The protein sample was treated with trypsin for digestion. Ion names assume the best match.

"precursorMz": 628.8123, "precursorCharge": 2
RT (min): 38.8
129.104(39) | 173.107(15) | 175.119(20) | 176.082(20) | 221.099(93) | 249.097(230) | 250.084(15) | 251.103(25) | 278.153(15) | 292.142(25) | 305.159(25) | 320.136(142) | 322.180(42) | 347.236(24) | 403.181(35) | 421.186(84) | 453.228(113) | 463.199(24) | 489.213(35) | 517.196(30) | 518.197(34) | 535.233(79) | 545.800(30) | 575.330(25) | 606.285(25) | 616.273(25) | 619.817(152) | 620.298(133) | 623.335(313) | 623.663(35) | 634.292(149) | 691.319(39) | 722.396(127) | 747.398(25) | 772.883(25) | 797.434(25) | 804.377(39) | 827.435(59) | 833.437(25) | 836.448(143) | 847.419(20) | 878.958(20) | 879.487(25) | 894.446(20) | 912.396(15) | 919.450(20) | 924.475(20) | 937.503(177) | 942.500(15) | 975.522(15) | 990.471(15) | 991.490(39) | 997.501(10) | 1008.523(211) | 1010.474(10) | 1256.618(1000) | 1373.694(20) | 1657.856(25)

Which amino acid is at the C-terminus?
Arginine, i.e. R.

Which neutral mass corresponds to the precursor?
The expression (m/z − 1.00728) × 2 evaluates to 1255.610 Da.

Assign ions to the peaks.
175.119 -> y1 +R, 322.180 -> y2 +F, 453.228 -> y3 +M, 623.335 -> y5 +GI, 722.396 -> y6 +V, 836.448 -> y7 +N, 937.503 -> y8 +T, 1008.523 -> y9 +A, 249.097 -> b2 +[-17.0265]-QH, 320.136 -> b3 +A, 421.186 -> b4 +T, 535.233 -> b5 +N, 634.292 -> b6 +V, 691.319 -> b7 +G, 804.377 -> b8 +I, 305.159 -> y2-NH3, 991.490 -> y9-NH3, 403.181 -> b4-H2O, 518.197 -> b5-NH3, 616.273 -> b6-H2O, 221.099 -> a2, 292.142 -> a3, 619.817 -> prec-H2O^2+, 620.298 -> prec-NH3^2+, 1256.618 -> prec

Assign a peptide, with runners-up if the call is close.
[-17.0265]-QHATNVGIMFR, almost certain